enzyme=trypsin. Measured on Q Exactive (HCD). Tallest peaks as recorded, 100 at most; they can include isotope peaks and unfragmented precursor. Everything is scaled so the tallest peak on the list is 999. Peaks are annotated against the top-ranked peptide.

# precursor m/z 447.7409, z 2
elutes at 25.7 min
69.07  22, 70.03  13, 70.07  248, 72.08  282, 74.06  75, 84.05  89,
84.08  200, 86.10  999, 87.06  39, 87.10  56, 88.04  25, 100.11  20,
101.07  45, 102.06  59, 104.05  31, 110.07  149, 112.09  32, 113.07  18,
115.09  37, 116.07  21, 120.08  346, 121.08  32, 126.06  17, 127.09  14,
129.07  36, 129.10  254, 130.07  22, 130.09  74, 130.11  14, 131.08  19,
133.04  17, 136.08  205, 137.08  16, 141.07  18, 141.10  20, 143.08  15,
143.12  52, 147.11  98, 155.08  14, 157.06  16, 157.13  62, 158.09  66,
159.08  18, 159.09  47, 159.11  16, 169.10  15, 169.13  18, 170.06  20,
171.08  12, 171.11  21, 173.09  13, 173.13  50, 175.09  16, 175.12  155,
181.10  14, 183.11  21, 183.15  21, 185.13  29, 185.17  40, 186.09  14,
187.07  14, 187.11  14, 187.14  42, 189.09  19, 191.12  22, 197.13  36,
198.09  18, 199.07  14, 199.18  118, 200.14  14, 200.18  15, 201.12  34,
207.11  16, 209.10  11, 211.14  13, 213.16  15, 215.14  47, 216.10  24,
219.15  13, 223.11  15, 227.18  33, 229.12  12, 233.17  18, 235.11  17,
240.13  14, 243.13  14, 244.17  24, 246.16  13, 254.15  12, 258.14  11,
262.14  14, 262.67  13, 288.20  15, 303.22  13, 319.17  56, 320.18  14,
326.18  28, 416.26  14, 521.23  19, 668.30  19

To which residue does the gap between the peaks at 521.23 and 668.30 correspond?
The step is 147.07; phenylalanine (F) has residue mass 147.07 and matches it.

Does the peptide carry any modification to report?
No modification to report.

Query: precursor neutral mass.
893.467 Da, calculated as (m/z − 1.00728) × 2.

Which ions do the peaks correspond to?
86.10 [immonium L/I], 87.10 [immonium L/I M+1], 88.04 [immonium D], 112.09 [immonium R-NH3], 120.08 [immonium F], 121.08 [immonium F M+1], 158.09 [y1-NH3], 175.12 [y1], 199.18 [a2], 200.18 [a2 M+1], 227.18 [b2], 319.17 [y3], 320.18 [y3 M+1], 521.23 [y5], 668.30 [y6]

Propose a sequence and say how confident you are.
LLFSDGSR 0.85

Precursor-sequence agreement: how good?
Since the calculated m/z is 447.7376, the error works out to +7.3 ppm.